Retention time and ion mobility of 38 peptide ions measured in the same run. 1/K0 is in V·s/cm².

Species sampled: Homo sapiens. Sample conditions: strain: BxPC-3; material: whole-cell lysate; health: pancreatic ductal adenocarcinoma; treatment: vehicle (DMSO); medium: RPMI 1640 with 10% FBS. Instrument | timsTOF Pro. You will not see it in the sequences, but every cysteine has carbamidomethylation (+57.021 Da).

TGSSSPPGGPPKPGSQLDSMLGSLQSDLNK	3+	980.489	44.2	1.009
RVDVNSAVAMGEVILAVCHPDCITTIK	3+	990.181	49.5	1.196
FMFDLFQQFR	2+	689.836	56.4	0.980
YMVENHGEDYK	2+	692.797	16.6	0.973
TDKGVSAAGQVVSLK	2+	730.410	23.8	1.015
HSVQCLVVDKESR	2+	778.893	16.4	1.016
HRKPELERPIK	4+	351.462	11.4	0.691
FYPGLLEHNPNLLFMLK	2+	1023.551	51.5	1.278
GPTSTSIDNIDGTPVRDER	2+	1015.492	25.4	1.134
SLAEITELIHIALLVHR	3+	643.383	56.5	0.918
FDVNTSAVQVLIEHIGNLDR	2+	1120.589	51.6	1.291
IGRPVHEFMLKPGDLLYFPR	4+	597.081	41.6	0.927
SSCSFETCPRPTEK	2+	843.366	17.0	1.089
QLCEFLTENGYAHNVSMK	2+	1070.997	34.9	1.269
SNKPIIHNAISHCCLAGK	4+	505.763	17.5	0.806
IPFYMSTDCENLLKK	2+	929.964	37.6	1.170
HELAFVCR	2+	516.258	22.4	0.892
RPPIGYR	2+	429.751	13.8	0.785
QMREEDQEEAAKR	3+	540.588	7.7	0.807
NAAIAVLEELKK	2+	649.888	36.0	0.992
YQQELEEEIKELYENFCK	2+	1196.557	52.7	1.284
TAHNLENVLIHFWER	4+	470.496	44.5	0.808
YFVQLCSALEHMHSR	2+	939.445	35.2	1.188
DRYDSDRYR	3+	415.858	12.3	0.744
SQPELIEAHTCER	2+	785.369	20.1	1.052
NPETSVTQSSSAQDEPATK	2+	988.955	18.3	1.116
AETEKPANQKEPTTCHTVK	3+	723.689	11.2	0.886
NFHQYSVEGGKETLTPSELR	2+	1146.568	27.5	1.236
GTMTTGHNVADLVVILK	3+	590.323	58.0	0.867
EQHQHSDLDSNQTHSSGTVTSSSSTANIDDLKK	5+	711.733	19.2	0.994
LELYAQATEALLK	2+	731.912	52.6	1.037
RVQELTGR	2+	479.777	11.9	0.831
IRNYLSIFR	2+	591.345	35.0	0.922
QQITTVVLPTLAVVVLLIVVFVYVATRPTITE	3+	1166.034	59.1	1.386
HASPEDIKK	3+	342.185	10.0	0.669
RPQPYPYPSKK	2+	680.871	13.1	0.951
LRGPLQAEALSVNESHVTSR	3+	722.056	27.6	0.993
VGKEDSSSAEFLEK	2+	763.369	21.0	1.016